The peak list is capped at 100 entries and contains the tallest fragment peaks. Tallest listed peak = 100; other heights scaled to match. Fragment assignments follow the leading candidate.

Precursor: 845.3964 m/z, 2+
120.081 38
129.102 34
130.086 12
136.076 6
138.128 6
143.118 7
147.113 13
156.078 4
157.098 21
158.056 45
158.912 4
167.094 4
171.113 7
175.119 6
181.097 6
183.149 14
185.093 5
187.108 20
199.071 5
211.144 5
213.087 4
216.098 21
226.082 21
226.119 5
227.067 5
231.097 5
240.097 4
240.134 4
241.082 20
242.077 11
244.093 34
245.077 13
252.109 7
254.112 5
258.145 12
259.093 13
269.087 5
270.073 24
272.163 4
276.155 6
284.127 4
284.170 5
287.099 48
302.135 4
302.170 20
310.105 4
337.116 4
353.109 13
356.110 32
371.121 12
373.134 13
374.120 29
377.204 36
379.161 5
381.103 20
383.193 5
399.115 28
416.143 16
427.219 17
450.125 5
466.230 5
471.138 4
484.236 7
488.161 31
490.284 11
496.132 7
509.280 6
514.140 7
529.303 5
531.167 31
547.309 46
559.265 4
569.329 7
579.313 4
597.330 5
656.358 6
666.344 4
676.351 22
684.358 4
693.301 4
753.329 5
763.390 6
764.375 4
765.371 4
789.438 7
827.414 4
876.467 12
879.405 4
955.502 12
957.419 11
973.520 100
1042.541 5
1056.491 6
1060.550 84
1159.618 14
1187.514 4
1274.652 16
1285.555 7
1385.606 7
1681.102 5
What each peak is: 147.113 = y1+ +K | 276.155 = y2+ +E | 377.204 = y3+ +T | 490.284 = y4+ +L | 547.309 = y5+ +G | 676.351 = y6+ +E | 789.438 = y7+ +L | 876.467 = y8+ +S | 973.520 = y9+ +P | 1060.550 = y10+ +S | 1159.618 = y11+ +V | 1274.652 = y12+ +D | 158.056 = b1+ +[+43.0058]-N | 287.099 = b2+ +E | 416.143 = b3+ +E | 531.167 = b4+ +D | 129.102 = y1-H2O+ | 130.086 = y1-NH3+ | 258.145 = y2-H2O+ | 529.303 = y5-H2O+ | 955.502 = y9-H2O+ | 1042.541 = y10-H2O+ | 269.087 = b2-H2O+ | 270.073 = b2-NH3+ | 399.115 = b3-NH3+ | 514.140 = b4-NH3+ | 143.118 = GL-CO internal | 157.098 = SP-CO internal | 171.113 = GL internal | 185.093 = SP internal | 187.108 = VS internal | 213.087 = TE-H2O internal | 227.067 = ED-H2O internal | 231.097 = TE internal | 241.082 = EE-H2O internal | 245.077 = ED internal | 259.093 = EE internal | 272.163 = GLT internal | 302.135 = DVS internal | 356.110 = EED-H2O internal | 374.120 = EED internal | 427.219 = PSLE internal
Rank 1: [+43.0058]-NEEDVSPSLEGLTEK (80%)
Measured neutral mass: 1688.778 Da

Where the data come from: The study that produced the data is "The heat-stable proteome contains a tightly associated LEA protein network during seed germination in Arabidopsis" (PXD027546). In terms of species, the sample is from Arabidopsis thaliana. Sample conditions: strain: Col-0; genotype: wild type; extract: heat-stable protein fraction. Proteins were cut into peptides with trypsin. Spectra from Q Exactive HF, fragmentation method HCD.